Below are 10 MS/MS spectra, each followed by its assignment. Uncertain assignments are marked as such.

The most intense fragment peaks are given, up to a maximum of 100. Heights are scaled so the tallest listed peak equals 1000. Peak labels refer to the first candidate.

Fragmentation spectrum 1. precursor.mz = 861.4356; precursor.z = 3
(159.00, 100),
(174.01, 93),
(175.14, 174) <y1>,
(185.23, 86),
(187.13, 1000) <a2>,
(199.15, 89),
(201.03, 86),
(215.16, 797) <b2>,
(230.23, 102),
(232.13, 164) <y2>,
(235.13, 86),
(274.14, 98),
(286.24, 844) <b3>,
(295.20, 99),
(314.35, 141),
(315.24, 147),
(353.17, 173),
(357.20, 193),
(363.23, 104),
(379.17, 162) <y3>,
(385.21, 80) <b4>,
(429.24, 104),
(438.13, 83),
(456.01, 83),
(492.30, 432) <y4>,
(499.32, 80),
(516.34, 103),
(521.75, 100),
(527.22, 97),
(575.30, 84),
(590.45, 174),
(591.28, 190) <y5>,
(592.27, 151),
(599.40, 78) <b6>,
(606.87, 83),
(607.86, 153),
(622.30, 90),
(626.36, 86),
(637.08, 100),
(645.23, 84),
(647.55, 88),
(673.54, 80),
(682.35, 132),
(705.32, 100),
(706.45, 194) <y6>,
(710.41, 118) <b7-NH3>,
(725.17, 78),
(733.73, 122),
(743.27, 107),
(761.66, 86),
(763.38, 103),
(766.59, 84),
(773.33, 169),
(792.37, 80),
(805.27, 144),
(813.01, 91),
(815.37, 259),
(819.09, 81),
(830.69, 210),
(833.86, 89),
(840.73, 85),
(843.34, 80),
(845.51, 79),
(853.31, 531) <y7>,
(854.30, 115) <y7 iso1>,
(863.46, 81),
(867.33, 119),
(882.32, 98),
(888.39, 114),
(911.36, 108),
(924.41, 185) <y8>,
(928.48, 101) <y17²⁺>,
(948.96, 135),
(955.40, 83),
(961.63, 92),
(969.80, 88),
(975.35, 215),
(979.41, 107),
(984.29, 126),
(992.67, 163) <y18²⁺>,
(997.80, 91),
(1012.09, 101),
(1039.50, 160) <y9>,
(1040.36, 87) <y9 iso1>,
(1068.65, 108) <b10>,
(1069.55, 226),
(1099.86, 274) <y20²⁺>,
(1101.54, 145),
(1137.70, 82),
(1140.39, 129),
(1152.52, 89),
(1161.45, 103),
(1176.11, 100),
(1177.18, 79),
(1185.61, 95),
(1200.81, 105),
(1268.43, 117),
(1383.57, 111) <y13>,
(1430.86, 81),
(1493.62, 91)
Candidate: TLAVITKLDLMDAGTDAM(+15.99)DVLM(+15.99)GR
Estimated confidence: 0.99
Other candidates: none close

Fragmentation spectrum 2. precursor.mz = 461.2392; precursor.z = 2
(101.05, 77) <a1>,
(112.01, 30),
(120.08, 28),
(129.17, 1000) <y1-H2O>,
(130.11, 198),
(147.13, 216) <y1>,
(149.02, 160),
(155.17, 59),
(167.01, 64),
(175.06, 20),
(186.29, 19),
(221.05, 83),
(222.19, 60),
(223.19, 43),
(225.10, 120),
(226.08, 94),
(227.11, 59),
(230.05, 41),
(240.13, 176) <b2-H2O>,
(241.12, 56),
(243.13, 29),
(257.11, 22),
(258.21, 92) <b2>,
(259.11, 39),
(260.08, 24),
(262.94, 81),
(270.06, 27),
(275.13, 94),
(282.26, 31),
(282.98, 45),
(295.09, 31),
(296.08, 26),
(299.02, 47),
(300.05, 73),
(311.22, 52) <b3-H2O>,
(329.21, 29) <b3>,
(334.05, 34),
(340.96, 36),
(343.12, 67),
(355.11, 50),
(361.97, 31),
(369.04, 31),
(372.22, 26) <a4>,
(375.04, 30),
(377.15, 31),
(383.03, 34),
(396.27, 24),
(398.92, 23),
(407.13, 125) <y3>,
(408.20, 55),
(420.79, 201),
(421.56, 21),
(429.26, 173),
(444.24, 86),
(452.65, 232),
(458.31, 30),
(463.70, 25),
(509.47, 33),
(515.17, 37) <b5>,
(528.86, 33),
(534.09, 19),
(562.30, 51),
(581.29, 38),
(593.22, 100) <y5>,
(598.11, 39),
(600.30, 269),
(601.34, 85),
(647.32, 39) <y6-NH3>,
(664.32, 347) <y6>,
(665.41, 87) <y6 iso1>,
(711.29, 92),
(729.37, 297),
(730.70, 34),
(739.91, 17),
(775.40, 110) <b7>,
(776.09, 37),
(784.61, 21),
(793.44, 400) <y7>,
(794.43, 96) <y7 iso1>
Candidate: KEAADM(+15.99)LK
Estimated confidence: 0.99
Other candidates: none close

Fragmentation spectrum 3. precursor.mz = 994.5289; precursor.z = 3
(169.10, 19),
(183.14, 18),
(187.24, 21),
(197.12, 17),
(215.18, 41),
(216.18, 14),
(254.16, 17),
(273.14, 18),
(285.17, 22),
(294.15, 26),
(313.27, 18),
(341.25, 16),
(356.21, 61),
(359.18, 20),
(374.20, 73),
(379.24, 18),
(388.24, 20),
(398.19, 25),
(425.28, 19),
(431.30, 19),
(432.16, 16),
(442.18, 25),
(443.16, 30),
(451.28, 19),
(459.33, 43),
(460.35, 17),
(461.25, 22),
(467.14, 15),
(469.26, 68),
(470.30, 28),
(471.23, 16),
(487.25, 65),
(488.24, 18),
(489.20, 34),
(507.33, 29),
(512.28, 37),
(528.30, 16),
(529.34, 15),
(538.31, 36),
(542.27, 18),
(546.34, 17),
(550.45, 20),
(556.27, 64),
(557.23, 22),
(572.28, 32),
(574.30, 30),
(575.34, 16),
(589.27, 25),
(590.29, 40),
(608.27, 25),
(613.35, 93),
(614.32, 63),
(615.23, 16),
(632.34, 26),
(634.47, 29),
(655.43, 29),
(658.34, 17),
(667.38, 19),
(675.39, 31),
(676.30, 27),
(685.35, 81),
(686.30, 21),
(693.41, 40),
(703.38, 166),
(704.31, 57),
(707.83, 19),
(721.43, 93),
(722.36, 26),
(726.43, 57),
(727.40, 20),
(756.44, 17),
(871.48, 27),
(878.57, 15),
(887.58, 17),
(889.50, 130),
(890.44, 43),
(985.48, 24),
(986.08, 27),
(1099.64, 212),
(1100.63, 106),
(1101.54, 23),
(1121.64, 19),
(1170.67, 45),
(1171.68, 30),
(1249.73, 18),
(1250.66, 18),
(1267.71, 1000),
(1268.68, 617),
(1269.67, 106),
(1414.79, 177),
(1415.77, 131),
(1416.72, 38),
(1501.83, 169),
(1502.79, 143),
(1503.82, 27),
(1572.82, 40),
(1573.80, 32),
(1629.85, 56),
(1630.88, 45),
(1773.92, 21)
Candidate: no peptide assigned

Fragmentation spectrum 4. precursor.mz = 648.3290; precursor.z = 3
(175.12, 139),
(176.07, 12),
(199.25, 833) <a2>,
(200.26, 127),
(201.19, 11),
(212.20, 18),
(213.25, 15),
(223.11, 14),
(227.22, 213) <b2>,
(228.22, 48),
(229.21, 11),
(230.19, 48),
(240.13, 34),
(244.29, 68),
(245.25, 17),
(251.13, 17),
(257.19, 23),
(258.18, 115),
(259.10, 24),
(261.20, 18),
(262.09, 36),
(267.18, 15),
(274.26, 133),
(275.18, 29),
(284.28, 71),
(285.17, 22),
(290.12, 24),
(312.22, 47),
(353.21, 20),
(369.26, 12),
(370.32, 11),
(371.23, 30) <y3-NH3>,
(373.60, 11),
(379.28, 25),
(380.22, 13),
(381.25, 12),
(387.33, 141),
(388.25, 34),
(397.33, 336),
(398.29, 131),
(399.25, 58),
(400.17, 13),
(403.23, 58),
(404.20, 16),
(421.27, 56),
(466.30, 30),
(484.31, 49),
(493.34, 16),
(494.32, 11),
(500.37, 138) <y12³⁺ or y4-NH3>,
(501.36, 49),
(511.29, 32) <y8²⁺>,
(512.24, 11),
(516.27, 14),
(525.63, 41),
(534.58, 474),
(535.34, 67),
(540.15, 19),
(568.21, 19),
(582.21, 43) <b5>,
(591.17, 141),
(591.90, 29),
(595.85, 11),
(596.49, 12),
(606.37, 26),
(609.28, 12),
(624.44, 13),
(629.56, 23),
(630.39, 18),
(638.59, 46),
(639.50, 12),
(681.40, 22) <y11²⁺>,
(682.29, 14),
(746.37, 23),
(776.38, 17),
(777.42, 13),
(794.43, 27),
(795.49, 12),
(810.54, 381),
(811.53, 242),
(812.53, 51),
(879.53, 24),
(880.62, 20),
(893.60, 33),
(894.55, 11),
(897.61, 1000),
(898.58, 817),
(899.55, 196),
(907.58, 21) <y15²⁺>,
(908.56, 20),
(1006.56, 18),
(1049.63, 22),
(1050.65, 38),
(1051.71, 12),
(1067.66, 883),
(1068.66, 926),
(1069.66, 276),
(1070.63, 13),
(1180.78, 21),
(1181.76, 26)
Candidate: EPSMHLNLFPLM(+15.99)EQLK
Estimated confidence: 0.60
Other candidates: none close

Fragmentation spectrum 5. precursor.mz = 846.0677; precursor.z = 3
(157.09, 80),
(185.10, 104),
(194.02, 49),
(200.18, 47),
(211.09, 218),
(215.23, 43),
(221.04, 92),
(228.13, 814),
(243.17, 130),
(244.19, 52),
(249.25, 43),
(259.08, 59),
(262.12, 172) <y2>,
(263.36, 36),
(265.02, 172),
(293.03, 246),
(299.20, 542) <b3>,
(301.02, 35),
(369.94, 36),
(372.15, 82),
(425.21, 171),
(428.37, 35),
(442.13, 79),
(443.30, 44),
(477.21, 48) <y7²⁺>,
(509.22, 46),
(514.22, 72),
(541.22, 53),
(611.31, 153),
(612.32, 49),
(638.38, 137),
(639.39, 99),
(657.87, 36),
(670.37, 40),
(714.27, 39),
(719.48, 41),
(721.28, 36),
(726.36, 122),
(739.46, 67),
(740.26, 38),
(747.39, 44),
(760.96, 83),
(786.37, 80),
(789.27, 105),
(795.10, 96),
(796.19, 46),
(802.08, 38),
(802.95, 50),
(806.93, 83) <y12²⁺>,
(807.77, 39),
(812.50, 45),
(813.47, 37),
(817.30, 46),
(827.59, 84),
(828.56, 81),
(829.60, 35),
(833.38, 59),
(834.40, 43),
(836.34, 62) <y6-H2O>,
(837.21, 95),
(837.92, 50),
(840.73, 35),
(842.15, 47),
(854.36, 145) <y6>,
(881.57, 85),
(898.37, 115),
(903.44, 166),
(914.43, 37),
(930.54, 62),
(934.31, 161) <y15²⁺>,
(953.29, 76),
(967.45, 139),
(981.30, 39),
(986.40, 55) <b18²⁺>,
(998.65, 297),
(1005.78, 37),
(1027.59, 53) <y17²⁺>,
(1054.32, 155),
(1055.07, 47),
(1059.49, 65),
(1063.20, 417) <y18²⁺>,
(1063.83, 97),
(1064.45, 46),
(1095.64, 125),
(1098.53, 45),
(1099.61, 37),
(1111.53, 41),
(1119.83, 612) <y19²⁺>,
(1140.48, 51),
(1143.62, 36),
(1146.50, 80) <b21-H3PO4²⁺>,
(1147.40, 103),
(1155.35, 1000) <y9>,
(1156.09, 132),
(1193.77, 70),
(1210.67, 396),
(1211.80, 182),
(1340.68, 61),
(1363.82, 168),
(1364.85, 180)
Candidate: VAKIAEGAALM(+15.99)T(+79.97)ETTVEC(+57.02)RFDK
Estimated confidence: 0.75
Other candidates: VAKIAEGAALM(+15.99)TET(+79.97)TVEC(+57.02)RFDK, 0.15

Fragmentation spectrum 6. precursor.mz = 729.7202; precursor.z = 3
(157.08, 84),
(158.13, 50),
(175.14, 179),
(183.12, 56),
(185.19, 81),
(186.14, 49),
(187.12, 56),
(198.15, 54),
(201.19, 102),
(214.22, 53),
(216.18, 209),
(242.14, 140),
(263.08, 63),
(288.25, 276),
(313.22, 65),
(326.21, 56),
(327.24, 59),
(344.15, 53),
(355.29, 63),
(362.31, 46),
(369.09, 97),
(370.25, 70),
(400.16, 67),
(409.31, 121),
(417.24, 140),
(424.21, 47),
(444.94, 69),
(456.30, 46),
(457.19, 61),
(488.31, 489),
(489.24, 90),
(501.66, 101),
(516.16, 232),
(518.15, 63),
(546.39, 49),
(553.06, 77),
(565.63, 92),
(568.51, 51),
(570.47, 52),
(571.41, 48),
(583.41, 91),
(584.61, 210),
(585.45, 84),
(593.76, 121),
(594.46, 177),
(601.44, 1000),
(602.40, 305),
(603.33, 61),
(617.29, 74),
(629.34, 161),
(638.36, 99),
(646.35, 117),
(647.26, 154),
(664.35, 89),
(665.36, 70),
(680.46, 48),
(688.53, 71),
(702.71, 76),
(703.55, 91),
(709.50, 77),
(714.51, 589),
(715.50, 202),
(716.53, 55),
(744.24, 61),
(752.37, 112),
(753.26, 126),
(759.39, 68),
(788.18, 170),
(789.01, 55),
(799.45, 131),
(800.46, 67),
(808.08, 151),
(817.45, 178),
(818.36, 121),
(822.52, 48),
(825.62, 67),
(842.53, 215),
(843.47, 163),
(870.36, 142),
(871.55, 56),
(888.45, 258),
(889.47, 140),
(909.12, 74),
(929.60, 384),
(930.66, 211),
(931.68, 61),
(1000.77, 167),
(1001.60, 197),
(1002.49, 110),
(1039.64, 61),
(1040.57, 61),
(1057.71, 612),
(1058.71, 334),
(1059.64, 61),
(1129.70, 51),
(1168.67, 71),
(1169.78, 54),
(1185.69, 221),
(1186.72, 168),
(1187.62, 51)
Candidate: unidentified

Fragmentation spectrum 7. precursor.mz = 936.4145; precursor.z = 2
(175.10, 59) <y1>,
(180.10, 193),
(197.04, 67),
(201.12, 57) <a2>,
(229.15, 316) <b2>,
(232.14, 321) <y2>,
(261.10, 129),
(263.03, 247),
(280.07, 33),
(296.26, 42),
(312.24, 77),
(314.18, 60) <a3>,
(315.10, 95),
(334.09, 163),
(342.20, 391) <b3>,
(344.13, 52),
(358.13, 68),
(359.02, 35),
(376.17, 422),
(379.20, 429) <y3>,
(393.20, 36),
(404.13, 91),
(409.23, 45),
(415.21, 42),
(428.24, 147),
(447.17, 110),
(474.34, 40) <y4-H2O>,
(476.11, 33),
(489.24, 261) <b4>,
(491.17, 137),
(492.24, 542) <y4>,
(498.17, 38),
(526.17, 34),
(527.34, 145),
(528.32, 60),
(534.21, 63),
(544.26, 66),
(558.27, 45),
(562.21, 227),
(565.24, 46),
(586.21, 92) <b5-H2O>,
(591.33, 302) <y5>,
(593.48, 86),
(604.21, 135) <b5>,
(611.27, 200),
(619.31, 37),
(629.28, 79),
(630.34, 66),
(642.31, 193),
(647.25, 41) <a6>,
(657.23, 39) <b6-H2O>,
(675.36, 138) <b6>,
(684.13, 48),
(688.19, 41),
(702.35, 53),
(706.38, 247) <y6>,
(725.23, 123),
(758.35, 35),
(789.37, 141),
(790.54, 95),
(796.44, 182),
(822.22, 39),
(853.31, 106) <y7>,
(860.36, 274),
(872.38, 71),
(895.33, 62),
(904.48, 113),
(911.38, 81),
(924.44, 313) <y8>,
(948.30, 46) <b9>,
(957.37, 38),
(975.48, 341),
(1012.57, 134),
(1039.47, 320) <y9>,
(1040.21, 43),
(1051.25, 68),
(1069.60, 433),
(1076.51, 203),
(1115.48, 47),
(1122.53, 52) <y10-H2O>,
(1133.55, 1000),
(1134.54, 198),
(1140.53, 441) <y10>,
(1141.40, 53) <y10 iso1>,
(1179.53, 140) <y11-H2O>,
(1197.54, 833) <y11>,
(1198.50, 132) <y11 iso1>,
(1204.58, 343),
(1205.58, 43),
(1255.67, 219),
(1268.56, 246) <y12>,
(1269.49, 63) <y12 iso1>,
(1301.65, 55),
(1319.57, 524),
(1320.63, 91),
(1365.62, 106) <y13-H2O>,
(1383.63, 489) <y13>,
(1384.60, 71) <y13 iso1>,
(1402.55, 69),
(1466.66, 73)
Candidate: LDLM(+15.99)DAGTDAM(+15.99)DVLM(+15.99)GR
Estimated confidence: 0.99
Other candidates: none close

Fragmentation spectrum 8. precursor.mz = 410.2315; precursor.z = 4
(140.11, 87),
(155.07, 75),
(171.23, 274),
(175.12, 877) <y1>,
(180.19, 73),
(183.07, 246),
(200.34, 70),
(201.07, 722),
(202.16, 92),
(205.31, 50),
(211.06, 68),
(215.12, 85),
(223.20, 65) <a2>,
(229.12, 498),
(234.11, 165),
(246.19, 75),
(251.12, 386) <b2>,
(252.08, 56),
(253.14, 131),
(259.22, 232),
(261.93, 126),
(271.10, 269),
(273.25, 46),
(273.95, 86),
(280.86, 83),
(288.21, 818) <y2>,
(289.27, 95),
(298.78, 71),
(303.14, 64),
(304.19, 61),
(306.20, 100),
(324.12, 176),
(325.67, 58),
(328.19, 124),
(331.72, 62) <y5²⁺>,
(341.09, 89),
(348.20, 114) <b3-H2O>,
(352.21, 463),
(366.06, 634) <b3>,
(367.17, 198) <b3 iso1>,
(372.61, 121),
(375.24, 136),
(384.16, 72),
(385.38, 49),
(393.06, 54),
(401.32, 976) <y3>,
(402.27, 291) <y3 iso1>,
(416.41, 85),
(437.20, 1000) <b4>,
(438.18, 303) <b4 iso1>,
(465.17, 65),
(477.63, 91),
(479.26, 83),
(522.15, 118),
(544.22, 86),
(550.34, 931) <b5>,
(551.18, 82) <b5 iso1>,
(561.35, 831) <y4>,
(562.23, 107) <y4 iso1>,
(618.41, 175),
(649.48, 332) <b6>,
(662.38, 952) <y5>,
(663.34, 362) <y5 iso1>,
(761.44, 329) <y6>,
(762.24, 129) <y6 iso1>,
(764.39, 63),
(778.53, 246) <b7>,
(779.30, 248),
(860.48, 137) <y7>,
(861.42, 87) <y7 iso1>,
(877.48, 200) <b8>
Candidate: LHDAIVEVVTC(+57.02)LLR
Estimated confidence: 0.99
Other candidates: none close

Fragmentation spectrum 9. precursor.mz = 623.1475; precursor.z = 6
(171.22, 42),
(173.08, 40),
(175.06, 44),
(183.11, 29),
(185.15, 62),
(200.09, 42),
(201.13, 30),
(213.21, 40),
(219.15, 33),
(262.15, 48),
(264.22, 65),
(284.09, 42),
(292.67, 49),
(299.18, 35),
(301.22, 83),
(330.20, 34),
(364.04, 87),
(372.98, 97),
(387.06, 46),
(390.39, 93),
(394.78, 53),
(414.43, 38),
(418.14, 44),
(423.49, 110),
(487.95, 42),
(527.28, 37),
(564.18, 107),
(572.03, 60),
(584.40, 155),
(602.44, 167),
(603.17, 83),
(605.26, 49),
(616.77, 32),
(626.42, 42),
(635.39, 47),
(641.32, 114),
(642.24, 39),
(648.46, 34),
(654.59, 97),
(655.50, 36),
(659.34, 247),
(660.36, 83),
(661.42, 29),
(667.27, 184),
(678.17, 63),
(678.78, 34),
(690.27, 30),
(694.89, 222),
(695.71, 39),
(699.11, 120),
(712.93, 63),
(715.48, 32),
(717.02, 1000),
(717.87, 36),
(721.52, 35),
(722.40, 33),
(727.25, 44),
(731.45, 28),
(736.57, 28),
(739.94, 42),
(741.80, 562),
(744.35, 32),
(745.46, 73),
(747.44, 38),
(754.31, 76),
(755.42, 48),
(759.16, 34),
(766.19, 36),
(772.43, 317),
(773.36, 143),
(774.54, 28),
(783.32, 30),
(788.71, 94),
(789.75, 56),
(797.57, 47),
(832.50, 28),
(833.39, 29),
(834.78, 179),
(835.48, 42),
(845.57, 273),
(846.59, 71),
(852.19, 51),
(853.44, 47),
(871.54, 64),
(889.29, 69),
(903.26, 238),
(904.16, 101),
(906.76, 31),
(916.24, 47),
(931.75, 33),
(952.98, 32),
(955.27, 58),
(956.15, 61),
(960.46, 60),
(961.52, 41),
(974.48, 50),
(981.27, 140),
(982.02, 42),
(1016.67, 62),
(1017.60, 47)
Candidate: unidentified

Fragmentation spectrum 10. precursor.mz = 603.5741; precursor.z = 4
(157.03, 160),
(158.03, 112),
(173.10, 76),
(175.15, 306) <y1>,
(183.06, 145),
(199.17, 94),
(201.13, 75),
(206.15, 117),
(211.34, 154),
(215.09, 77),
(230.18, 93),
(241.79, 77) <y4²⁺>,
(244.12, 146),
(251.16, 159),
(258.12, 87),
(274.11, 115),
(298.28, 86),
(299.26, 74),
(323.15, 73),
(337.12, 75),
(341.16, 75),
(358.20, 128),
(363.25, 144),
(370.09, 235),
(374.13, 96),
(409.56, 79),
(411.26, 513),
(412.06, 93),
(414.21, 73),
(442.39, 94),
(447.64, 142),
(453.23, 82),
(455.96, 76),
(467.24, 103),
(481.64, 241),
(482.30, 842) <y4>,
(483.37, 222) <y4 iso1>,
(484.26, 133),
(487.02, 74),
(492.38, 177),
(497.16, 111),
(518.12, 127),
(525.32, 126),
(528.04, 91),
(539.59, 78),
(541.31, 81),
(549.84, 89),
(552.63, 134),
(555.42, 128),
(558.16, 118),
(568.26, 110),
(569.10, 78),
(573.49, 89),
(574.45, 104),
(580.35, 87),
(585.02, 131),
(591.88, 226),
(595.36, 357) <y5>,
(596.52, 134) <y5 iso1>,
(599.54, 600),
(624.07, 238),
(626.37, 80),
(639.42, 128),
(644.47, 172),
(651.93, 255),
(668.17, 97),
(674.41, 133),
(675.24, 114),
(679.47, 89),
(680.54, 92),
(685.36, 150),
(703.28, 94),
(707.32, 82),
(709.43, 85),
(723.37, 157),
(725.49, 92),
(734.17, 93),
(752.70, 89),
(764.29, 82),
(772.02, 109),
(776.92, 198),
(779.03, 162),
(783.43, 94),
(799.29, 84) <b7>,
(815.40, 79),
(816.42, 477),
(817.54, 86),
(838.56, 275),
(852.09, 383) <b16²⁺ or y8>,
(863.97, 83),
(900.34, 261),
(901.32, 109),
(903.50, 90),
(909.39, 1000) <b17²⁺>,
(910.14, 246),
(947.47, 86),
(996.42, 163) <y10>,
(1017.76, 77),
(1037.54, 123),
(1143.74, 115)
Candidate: SGHTRIFRLEAM(+15.99)GSSGLLVAHR
Estimated confidence: 0.98
Other candidates: none close

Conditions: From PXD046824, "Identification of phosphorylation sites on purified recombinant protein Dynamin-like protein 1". Species of origin: Homo sapiens. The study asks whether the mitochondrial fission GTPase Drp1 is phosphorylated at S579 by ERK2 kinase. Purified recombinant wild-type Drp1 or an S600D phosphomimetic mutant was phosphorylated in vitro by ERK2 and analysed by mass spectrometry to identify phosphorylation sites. MS instrument: Orbitrap Fusion. Fragments were measured at unit resolution, so match them within 0.5 m/z.